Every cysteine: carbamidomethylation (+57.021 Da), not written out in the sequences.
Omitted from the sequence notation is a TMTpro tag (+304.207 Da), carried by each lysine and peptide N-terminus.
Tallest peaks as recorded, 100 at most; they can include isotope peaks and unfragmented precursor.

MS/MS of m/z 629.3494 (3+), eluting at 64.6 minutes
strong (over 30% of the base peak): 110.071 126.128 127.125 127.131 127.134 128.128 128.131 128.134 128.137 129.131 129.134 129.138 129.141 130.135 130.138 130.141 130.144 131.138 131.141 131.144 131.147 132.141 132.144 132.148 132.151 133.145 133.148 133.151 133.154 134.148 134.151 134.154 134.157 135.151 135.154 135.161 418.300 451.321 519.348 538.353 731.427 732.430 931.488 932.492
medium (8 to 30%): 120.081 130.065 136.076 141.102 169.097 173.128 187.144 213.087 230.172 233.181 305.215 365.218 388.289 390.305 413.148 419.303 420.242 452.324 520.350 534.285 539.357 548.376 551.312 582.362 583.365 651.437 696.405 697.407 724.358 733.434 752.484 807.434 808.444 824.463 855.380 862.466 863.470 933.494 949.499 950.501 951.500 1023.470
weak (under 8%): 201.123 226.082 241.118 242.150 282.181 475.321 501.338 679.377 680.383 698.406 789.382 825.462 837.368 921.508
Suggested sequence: ITPDMSLQNMK - very strong, 99%
Chemical formula: C69[13C]14H142N16[15N]4O24S2
Calculated mass: 1885.0298 Da
Precursor mass error: -1.8 ppm
Explained intensity: 82%
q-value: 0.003
Precursor neutral mass: 1885.026 Da
Order taken from the database: P3-D4
Fragment ions: y1 (451.32), b4 (731.43), b2 (519.35), b4 isotope (732.43), reporter ion (134.15), reporter ion (130.14), reporter ion (132.14), reporter ion (127.13), reporter ion (131.15), reporter ion (133.15), reporter ion (132.14), b1 (418.30), reporter ion (128.13), reporter ion (132.15), reporter ion (129.14), reporter ion (127.13), reporter ion (129.13), reporter ion (128.14), reporter ion (131.14), reporter ion (130.14), reporter ion (135.16), reporter ion (131.14), reporter ion (130.14), reporter ion (126.13), reporter ion (127.13), reporter ion (130.14), reporter ion (133.15), reporter ion (134.15), reporter ion (133.15), reporter ion (128.13), reporter ion (129.13), reporter ion (128.13), reporter ion (132.15), reporter ion (134.16), reporter ion (133.15), reporter ion (131.14), reporter ion (129.14), reporter ion (135.15), reporter ion (135.15), reporter ion (134.15), b6-H2O isotope (932.49), b6-H2O (931.49), y2 (582.36), y3 (696.41), b2 isotope (520.35), intact tag (305.22), b6 isotope (950.50), b6 (949.50), y1 isotope (452.32), b5 (862.47), y3 isotope (697.41), b5 isotope (863.47), y4-NH3 (807.43), y2 isotope (583.37), y4-NH3 isotope (808.44), b1 isotope (419.30), b4 2nd isotope (733.43), b6-H2O 2nd isotope (933.49), a1 (390.31), y4 (824.46), b6 2nd isotope (951.50), y3-NH3 (679.38), y4 isotope (825.46), y3 2nd isotope (698.41), a6 (921.51), b2-H2O (501.34)

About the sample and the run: The sample analysed here came from Homo sapiens. The sample: material: cells. The protease used was trypsin. The method of fragmentation was HCD.